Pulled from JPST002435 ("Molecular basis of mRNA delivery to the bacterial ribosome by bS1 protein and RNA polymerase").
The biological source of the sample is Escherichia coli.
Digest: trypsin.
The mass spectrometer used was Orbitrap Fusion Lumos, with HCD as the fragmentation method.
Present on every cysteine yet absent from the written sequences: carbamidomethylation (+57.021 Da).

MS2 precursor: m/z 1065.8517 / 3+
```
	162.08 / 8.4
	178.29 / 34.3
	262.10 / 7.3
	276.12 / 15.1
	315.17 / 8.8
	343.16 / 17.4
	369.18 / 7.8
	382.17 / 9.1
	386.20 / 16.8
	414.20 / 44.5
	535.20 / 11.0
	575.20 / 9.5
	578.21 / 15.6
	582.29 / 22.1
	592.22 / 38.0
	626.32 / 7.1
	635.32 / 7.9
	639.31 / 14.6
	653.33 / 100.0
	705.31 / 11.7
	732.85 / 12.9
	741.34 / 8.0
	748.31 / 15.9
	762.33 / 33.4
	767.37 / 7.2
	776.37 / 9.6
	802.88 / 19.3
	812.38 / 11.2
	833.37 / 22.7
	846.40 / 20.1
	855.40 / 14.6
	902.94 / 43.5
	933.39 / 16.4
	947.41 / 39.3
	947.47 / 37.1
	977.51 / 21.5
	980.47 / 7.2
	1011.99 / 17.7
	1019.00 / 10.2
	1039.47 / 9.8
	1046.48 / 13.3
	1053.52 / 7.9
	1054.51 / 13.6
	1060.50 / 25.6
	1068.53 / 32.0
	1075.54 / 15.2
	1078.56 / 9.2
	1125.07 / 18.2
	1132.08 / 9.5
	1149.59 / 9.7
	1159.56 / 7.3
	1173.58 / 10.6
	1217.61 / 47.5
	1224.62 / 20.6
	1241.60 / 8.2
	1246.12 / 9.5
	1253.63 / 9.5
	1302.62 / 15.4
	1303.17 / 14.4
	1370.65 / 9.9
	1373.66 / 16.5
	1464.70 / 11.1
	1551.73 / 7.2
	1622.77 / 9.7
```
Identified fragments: [(162.08, "y1 +E[Methyl]"), (276.12, "y2 +N"), (535.20, "y5 +GSD"), (592.22, "y6 +G"), (705.31, "y7 +L"), (762.33, "y8 +G"), (833.37, "y9 +A"), (947.41, "y10 +N"), (1060.50, "y11 +L"), (1173.58, "y12 +L"), (1302.62, "y13 +E"), (1373.66, "y14 +A"), (343.16, "b4"), (414.20, "b5 +A"), (582.29, "b7 +PA"), (653.33, "b8 +A"), (977.51, "b11 +PQV"), (1078.56, "b12 +T"), (1149.59, "b13 +A"), (1464.70, "b16 +EDA"), (1551.73, "b17 +S"), (1622.77, "b18 +A"), (575.20, "y6-NH3"), (635.32, "b8-H2O"), (315.17, "a4"), (386.20, "a5"), (369.18, "int(GE[Methyl]AP)"), (626.32, "int(PQVTAE)")]
Top candidate: AAGE[Methyl]APAAPQVTAEDASASLAELLNAGLGGSDNE[Methyl]
Confidence: fair
Alternatives: none